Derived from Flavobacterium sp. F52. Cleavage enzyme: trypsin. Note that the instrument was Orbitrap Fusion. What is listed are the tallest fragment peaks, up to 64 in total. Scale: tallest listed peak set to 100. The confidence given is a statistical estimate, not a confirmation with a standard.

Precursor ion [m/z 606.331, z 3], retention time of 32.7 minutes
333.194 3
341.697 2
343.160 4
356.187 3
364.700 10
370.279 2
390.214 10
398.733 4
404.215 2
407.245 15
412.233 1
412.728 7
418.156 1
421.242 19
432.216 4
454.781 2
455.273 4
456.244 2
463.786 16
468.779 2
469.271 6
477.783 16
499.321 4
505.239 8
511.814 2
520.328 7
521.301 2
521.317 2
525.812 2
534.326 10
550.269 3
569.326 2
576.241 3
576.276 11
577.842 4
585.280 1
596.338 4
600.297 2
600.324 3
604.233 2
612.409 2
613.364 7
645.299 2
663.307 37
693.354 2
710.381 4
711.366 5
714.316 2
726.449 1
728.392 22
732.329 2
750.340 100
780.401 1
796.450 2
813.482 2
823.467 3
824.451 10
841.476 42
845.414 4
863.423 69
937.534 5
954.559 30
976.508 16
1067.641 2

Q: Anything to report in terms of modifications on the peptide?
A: None.

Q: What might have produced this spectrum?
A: KKELNDLLLSSADGWK
Chance of being right: 99%
Also possible: -

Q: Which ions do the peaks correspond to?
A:
333.194 y2+
390.214 y3+
505.239 y4+
576.276 y5+
663.307 y6+
750.340 y7+
863.423 y8+
432.216 y8++
976.508 y9+
499.321 b4+
613.364 b5+
728.392 b6+
364.700 b6++
841.476 b7+
421.242 b7++
954.559 b8+
477.783 b8++
1067.641 b9+
534.326 b9++
577.842 b10++
645.299 y6-H2O+
732.329 y7-H2O+
845.414 y8-H2O+
596.338 b5-NH3+
710.381 b6-H2O+
711.366 b6-NH3+
356.187 b6-NH3++
823.467 b7-H2O+
824.451 b7-NH3+
412.233 b7-H2O++
412.728 b7-NH3++
937.534 b8-NH3+
468.779 b8-H2O++
469.271 b8-NH3++
525.812 b9-NH3++
569.326 b10-NH3++
813.482 a7+
600.324 p-H2O+++
343.160 LND internal
456.244 LNDL internal

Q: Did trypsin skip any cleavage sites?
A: n = 2; after K1 and K2.

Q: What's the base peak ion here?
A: The signal at m/z 750.340 corresponds to y7+, namely the last 7 residues (SSADGWK), charge 1+.